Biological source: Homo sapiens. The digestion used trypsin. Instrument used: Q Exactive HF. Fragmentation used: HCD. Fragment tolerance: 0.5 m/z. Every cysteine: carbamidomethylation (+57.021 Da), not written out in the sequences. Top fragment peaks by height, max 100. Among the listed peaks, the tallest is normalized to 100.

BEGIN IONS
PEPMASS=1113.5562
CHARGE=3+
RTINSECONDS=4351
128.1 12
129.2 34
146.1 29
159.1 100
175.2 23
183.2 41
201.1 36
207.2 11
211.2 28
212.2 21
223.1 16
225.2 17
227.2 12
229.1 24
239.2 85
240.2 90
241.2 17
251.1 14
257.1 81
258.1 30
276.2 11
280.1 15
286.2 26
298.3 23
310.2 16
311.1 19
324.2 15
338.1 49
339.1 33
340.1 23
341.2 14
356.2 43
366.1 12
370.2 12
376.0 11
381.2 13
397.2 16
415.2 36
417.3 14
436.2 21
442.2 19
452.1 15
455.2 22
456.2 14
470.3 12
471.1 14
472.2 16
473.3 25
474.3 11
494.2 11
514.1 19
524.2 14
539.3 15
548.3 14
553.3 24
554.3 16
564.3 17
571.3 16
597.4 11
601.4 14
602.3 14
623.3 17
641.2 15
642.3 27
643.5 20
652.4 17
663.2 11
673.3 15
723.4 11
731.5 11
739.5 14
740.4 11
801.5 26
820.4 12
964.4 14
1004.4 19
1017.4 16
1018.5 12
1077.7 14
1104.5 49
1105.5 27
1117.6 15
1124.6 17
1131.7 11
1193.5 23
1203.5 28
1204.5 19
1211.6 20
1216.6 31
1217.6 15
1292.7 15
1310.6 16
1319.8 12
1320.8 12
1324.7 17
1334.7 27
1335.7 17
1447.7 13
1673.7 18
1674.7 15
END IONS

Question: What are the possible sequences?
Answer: QQVPLSTATVSMVHSVPELMVSSEQAEQLGR - 0.99

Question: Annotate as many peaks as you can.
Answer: 129.2 is b2++, 175.2 is y1, 229.1 is a2, 239.2 is b2-H2O, 240.2 is b2-NH3, 257.1 is b2, 338.1 is b3-H2O, 356.2 is b3, 436.2 is b4-NH3, 473.3 is y4, 548.3 is b5-H2O, 602.3 is y5, 673.3 is y6, 801.5 is y7, 1017.4 is y9, 1018.5 is y9 13C, 1104.5 is y10, 1105.5 is y10 13C, 1203.5 is y11, 1204.5 is y11 13C, 1324.7 is b13-H2O or b25-H2O++, 1334.7 is y12, 1335.7 is y12 13C, 1447.7 is y13

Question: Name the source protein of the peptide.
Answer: RNA polymerase II subunit A C-terminal domain phosphatase (CTDP1, Q9Y5B0), residues 141 to 171.

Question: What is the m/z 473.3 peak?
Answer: The annotation at m/z 473.3 is y4, which stands for the last 4 residues (QLGR), charge 1+.

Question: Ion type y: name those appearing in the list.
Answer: y1, y4, y5, y6, y7, y9, y10, y11, y12 and y13.